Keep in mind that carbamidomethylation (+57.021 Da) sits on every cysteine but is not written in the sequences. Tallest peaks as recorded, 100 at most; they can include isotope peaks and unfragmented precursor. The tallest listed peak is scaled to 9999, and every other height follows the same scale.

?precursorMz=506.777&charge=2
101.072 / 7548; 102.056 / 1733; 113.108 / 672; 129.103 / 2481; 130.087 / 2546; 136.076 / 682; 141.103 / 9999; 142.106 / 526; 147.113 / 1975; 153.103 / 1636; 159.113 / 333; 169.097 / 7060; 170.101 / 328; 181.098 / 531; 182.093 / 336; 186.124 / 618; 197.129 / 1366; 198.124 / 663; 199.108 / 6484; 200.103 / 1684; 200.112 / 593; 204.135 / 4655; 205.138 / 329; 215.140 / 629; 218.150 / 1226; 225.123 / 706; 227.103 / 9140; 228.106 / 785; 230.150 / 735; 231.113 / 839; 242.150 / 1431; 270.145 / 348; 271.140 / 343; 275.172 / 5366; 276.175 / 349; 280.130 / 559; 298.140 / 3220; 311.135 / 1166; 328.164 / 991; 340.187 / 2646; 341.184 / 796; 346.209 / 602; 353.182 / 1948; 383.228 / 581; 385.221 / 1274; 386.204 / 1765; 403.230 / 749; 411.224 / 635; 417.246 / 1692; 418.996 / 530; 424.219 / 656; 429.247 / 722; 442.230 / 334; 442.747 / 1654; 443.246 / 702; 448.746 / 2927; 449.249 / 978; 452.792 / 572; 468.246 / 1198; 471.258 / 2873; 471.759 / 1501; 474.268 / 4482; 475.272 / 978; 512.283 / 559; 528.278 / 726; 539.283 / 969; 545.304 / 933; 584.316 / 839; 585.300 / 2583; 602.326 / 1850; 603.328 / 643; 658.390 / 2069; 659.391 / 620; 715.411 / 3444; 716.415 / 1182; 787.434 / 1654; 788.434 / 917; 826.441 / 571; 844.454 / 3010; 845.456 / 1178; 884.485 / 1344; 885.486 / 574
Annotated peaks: -
Matches: no confident match
Neutral mass: 1011.539 Da

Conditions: The specimen is from Equus caballus. Sample conditions: material: synovial fluid; extract: ProteoMiner depleted. The sample was digested using trypsin. Spectra from Q Exactive.